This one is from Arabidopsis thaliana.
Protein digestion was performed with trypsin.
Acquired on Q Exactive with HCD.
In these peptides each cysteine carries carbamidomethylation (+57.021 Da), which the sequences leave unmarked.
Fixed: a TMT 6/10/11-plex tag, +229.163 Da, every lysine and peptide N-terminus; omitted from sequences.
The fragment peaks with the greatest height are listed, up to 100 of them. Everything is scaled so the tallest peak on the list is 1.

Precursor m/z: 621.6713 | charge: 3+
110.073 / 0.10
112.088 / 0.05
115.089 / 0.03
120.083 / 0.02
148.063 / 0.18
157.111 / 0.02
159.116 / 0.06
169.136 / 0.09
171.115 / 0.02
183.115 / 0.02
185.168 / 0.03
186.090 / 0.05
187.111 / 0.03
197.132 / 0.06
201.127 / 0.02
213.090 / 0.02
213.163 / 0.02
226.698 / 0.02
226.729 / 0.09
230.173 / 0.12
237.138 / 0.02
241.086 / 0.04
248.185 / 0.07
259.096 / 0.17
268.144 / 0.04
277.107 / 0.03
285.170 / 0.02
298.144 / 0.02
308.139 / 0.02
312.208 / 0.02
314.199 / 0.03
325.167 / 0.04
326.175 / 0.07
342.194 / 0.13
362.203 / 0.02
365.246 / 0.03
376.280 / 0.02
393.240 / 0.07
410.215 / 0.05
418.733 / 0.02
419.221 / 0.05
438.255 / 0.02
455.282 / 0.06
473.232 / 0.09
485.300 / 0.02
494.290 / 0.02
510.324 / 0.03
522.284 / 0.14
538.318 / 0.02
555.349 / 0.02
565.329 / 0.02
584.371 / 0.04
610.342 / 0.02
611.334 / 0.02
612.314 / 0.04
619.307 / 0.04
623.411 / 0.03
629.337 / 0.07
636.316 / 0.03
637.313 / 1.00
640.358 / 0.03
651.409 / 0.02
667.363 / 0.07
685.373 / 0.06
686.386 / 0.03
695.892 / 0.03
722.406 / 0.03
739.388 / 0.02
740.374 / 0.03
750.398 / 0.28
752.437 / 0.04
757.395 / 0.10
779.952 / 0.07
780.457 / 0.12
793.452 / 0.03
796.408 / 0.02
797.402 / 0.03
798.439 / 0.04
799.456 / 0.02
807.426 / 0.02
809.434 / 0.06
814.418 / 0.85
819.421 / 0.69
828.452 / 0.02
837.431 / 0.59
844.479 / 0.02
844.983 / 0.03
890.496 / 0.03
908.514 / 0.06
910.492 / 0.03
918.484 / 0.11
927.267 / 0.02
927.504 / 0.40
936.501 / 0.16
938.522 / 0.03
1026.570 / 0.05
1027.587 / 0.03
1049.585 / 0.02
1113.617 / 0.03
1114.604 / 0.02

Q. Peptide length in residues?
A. Peptide length = 14 residues.

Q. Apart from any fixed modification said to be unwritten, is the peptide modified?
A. No, there is none to report.

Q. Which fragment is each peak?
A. 148.063 (y1 +E), 277.107 (y2 +E), 473.232 (y4 +PV), 629.337 (y5 +R), 757.395 (y6 +Q), 814.418 (y7 +G), 927.504 (y8 +L), 1026.570 (y9 +V), 1113.617 (y10 +S), 393.240 (b1 +Y), 522.284 (b2 +E), 637.313 (b3 +D), 750.398 (b4 +I), 837.431 (b5 +S), 936.501 (b6 +V), 1049.585 (b7 +L), 695.892 (b10++ +GQR), 259.096 (y2-H2O), 612.314 (y5-NH3), 739.388 (y6-H2O), 740.374 (y6-NH3), 796.408 (y7-H2O), 619.307 (b3-H2O), 819.421 (b5-H2O), 918.484 (b6-H2O), 365.246 (a1), 494.290 (a2), 722.406 (a4), 809.434 (a5), 908.514 (a6), 159.116 (int. SV-CO), 169.136 (int. PV-CO), 171.115 (int. LG), 183.115 (int. IS-H2O), 185.168 (int. VL-CO), 186.090 (int. GQ), 187.111 (int. SV), 197.132 (int. PV), 201.127 (int. IS), 213.163 (int. VL), 285.170 (int. QR), 326.175 (int. PVE), 342.194 (int. GQR), 455.282 (int. LGQR), 112.088 (imm R-NH3), 230.173 (cleaved tag), 1027.587 (y9 13C), 1114.604 (y10 13C)

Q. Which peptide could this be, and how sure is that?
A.
* YEDISVLGQRPVEE, confident

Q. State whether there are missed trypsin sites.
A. There are none.

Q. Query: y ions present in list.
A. y1, y2, y4, y5, y6, y7, y8, y9 and y10.

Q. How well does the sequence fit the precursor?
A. Theory gives m/z 621.6614; the error is then +15.9 ppm.